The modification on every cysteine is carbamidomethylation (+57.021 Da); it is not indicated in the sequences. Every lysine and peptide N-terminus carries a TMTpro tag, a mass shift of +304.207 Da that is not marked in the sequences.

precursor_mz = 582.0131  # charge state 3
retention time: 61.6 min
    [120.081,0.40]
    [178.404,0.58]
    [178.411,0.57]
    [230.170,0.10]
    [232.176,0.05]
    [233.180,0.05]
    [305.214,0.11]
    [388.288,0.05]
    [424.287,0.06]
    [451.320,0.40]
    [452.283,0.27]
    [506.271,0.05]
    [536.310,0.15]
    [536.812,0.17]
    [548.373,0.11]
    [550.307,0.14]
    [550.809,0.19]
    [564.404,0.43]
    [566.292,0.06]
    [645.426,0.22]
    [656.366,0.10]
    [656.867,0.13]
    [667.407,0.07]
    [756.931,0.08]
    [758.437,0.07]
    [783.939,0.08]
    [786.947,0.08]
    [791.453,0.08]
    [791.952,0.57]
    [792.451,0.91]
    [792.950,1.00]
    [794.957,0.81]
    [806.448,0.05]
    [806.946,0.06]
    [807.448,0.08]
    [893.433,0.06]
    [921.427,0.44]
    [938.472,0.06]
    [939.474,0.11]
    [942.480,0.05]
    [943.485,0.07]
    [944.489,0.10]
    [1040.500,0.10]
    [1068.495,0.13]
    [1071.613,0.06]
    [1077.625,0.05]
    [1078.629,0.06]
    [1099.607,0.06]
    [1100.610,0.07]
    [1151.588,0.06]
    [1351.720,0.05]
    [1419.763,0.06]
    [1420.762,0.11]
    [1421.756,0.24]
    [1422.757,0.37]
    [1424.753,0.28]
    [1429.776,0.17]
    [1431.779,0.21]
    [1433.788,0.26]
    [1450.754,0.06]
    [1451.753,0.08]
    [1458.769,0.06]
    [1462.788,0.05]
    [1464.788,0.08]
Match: no reliable match

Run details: Sample source (organism): Homo sapiens. The peptides come from proteins digested with trypsin. How were the spectra acquired? On Orbitrap Fusion Lumos, using HCD.